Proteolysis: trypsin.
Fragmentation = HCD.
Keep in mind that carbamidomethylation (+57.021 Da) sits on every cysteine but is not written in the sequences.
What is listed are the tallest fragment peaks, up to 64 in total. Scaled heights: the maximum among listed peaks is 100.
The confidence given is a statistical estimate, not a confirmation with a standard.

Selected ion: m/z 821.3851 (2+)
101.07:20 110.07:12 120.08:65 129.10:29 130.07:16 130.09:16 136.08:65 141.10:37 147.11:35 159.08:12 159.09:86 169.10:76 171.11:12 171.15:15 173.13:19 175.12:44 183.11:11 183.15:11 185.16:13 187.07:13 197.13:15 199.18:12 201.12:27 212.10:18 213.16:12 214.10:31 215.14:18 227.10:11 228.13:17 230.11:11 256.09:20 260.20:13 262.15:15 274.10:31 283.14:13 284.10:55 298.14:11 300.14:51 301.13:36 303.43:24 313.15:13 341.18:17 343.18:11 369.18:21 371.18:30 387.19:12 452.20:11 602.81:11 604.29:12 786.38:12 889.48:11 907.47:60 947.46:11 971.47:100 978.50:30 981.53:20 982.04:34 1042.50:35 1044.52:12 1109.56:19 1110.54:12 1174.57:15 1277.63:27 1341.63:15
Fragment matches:
m/z 175.12: y1 +R
m/z 971.47: y7
m/z 1042.50: y8 +A
m/z 1341.63: y11 +PAM
m/z 301.13: b2 +WN
m/z 907.47: y7-CH4SO
m/z 978.50: y8-CH4SO
m/z 1277.63: y11-CH4SO
m/z 284.10: b2-NH3
m/z 452.20: b4-NH3
m/z 283.14: int. NPA
m/z 300.14: int. PAM
m/z 371.18: int. PAMA
m/z 120.08: immonium F
m/z 136.08: immonium Y
m/z 159.09: immonium W
Rank 1: WNPAMAPYIFM[Oxidation]ER (highly likely, 90%)
Monoisotopic mass: 1640.7480 Da; Mass error: +4.7 ppm; Share of listed intensity explained: 45%; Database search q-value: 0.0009; Precursor neutral mass: 1640.756 Da; Order taken from the database: W1-N2, P3-M5, P7-E12